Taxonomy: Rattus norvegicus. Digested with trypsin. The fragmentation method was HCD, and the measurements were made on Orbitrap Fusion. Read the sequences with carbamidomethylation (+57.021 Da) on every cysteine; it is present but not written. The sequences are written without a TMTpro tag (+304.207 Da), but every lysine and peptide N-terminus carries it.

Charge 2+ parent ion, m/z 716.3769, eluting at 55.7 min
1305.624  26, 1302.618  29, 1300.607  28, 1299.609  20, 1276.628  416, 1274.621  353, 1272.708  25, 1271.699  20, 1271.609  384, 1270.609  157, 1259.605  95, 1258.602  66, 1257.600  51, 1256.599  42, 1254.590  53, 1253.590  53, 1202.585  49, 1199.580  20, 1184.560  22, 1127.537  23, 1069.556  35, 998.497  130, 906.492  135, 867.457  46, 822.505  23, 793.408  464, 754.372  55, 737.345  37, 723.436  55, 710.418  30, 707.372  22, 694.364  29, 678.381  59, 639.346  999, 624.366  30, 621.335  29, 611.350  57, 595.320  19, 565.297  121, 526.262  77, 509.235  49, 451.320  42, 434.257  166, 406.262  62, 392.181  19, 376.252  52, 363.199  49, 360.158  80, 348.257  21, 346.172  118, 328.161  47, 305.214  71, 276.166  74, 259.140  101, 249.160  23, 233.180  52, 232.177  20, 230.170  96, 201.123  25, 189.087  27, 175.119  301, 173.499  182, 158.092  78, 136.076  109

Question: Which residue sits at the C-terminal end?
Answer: Arginine, written R.

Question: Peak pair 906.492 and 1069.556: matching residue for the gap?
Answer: The gap comes to 163.064. The residue that fits is tyrosine (Y), residue mass 163.063.

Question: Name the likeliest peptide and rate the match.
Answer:
1. EMIDIYSTR, probability 0.99

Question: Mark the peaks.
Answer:
imm. Y 136.076
y1-NH3 158.092
y1 175.119
internal ST 189.087
y2-NH3 259.140
y2 276.166
tag ion 305.214
y3-NH3 346.172
internal MID 360.158
y3 363.199
internal DIY 392.181
a1 406.262
b1 434.257
y4-NH3 509.235
y4 526.262
b2 565.297
y5-H2O 621.335
y5 639.346
b3 678.381
precursor-H2O²⁺ 707.372
y6-NH3 737.345
y6 754.372
b4 793.408
y7 867.457
b5 906.492
y8 998.497
b6 1069.556

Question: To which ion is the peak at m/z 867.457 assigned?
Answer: You are looking at y7 at m/z 867.457, which corresponds to the last 7 residues (IDIYSTR), charge 1+.

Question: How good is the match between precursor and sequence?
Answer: The deviation from the calculated m/z of 716.3773 is -0.5 ppm.